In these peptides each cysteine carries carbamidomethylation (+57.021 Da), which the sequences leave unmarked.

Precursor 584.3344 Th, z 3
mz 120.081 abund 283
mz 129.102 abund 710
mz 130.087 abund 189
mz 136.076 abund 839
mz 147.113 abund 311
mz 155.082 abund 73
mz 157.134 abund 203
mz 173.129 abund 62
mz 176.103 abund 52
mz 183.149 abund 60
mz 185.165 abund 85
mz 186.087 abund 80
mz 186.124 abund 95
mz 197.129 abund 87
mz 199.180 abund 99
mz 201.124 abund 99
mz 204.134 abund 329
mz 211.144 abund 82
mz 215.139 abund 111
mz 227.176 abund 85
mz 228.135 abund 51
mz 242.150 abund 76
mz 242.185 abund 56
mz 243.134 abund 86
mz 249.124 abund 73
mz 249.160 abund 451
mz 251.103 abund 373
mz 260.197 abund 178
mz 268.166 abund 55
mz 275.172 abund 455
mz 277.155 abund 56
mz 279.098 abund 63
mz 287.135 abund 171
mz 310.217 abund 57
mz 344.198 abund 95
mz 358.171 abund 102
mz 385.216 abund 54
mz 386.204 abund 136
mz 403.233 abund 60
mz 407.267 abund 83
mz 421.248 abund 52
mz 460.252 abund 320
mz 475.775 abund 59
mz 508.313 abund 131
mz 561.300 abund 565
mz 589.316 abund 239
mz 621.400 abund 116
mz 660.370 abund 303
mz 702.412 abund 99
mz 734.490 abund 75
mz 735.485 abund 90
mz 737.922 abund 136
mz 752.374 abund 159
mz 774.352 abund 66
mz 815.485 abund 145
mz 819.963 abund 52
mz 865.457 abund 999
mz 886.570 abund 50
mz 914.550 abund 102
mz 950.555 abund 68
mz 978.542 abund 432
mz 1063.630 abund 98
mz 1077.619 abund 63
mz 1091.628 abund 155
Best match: LYGIRFDILVTGQAGK
Conf.: 99%
Mods: none
Molecular formula: C81H131N21O22
Calculated mass: 1749.9778 Da
Precursor mass error: +2.1 ppm
Measured neutral mass: 1749.981 Da
Order not shown by the fragments: L1-Y2, G3-D7
Peaks accounted for: 147.113 y1, 204.134 y2, 275.172 y3, 403.233 y4, 460.252 y5, 561.300 y6, 660.370 y7, 737.922 y14++, 277.155 b2, 865.457 b7, 978.542 b8, 1091.628 b9, 129.102 y1-H2O, 130.087 y1-NH3, 186.124 y2-H2O, 386.204 y4-NH3, 249.160 a2, 1063.630 a9, 173.129 int VT-CO, 186.087 int GQ, 199.180 int IL-CO, 201.124 int VT, 227.176 int IL, 287.135 int TGQ, 358.171 int TGQA, 120.081 immonium F, 136.076 immonium Y

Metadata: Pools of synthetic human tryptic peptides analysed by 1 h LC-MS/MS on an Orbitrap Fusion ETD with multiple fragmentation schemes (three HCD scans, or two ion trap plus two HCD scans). Sample conditions: run type: standard. Acquired with HCD fragmentation. The peptides are synthetic standards.